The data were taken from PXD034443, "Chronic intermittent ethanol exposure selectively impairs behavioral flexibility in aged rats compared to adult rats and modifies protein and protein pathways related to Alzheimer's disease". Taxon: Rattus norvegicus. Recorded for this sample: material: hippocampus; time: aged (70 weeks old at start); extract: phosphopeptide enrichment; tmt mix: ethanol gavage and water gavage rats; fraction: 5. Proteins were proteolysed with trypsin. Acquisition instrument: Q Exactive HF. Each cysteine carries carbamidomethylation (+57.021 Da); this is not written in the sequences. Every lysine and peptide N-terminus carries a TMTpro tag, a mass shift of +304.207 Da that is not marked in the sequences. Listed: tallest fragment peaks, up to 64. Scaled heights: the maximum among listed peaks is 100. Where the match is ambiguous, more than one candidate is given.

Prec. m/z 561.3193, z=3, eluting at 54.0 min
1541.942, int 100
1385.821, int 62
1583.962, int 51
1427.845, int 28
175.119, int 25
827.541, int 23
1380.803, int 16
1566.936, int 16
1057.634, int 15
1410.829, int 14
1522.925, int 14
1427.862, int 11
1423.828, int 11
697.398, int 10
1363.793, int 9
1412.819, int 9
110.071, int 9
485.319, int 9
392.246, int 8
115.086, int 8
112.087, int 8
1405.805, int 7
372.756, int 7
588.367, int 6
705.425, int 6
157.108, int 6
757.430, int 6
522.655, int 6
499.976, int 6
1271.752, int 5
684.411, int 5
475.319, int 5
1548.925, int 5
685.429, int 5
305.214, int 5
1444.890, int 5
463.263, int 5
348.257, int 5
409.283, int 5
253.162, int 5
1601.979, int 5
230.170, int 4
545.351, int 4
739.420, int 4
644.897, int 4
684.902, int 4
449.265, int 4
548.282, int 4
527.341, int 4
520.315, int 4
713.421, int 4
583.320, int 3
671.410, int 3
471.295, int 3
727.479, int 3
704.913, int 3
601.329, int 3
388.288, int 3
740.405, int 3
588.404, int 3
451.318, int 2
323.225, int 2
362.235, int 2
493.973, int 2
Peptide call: GILRT[+79.9663]PDTIRR (0.99)
Chemical formula: C63[13C]7H126N21[15N]2O22P
Calculated mass: 1680.9361 Da
Error: -0.0 ppm
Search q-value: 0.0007
Fragment matches:
175.119,y1
545.351,y4
757.430,y6
362.235,b1
475.319,b2
588.404,b3
372.756,b4²⁺
463.263,b5²⁺
157.108,y1-H2O
527.341,y4-H2O
739.420,y6-H2O
740.405,y6-NH3
727.479,b4-NH3
827.541,b5-H3PO4
520.315,b7-H3PO4²⁺
705.425,b10-H3PO4²⁺
112.087,Imm-R-NH3
305.214,whole tag